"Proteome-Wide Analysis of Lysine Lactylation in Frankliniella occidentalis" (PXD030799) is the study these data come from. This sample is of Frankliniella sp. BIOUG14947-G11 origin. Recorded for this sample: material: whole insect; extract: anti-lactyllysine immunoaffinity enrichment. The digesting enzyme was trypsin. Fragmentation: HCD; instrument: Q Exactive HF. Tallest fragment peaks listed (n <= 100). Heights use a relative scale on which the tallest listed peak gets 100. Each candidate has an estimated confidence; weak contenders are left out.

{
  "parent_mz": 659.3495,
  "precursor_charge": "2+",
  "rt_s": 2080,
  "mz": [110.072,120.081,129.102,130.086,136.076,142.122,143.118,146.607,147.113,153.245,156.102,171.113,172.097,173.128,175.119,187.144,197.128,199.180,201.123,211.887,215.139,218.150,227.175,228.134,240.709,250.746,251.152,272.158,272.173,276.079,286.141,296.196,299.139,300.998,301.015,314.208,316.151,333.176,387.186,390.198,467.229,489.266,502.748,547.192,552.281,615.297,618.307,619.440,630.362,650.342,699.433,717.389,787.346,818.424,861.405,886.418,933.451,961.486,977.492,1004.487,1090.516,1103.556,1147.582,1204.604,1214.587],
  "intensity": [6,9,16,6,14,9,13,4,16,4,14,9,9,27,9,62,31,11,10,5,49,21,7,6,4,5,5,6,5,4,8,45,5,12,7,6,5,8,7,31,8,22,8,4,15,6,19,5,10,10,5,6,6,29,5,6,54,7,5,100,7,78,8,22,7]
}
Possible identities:
- ITVADK(lac)EVGDAK	probable
Modifications: lactylation on K6 | Elemental formula: C56H96N14O22 | Theoretical neutral mass: 1316.6824 Da | Precursor mass error: +1.6 ppm | Cleavages seen: 11 of 11 | Residues the ladder does not order: none
Labelled peaks: y1-H2O 129.10 | y1-NH3 130.09 | internal VA-CO 143.12 | y1 147.11 | internal VA 171.11 | a2 187.14 | b2-H2O 197.13 | y2-NH3 201.12 | b2 215.14 | y2 218.15 | internal TVA 272.16 | internal VAD 286.14 | b3-H2O 296.20 | b3 314.21 | y3-NH3 316.15 | y3 333.18 | internal ADK(lac) 387.19 | y4 390.20 | y8^2 467.23 | y5 489.27 | y9^2 502.75 | y10^2 552.28 | y6 618.31 | p-H2O^2 650.34 | y7 818.42 | y8 933.45 | y9 1004.49 | y10 1103.56 | y11 1204.60